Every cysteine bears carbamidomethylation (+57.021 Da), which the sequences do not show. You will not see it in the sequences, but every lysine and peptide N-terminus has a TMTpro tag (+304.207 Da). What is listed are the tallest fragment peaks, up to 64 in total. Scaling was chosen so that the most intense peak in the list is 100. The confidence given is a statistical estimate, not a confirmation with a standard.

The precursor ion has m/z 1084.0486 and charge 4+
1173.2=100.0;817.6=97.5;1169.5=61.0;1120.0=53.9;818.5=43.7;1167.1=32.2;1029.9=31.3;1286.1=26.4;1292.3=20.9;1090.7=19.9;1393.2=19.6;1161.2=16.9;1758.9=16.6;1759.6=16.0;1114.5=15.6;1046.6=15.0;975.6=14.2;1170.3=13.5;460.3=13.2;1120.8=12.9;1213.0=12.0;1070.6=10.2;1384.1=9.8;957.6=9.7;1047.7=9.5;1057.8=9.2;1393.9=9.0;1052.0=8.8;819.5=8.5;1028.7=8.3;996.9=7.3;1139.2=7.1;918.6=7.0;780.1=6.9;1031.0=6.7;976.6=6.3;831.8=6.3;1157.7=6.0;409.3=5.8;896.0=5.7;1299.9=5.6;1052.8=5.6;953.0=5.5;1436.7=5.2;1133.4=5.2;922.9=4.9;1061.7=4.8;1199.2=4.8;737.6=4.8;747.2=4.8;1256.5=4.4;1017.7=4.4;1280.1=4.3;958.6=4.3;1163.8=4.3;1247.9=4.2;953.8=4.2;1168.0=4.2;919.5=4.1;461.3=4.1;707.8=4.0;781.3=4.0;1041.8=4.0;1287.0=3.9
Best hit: KTSTECASSTEN[Deamidated]SFVVSSSSVSNTTVAGTPPYPTSR (0.70); anything else (0.30)
Neutral mass: 4332.165 Da
Peaks accounted for: 460.3 (y4), 817.6 (y7), 409.3 (y7(2+)), 918.6 (y8), 975.6 (y9), 1046.6 (y10), 737.6 (b1), 831.8 (b10(2+)), 896.0 (b11(2+)), 1070.6 (b14(2+)), 1120.0 (b15(2+)), 1169.5 (b16(2+)), 1213.0 (b17(2+)), 1393.2 (b21(2+)), 1436.7 (b22(2+)), 1758.9 (b29(2+)), 957.6 (y9-H2O), 1028.7 (y10-H2O), 1247.9 (b18-H2O(2+)), 461.3 (y4 isotope), 818.5 (y7 isotope), 919.5 (y8 isotope), 976.6 (y9 isotope), 1047.7 (y10 isotope)

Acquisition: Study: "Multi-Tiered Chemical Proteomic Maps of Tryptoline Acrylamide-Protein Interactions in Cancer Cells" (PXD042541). Sample species: Homo sapiens. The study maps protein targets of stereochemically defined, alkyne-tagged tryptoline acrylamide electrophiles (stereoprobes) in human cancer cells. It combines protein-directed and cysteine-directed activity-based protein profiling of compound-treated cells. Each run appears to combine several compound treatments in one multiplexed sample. Sample conditions: strain: Ramos; material: cells. Proteolysis: trypsin. Which fragmentation method? CID. Fragments were measured at unit resolution, so match them within 0.5 m/z.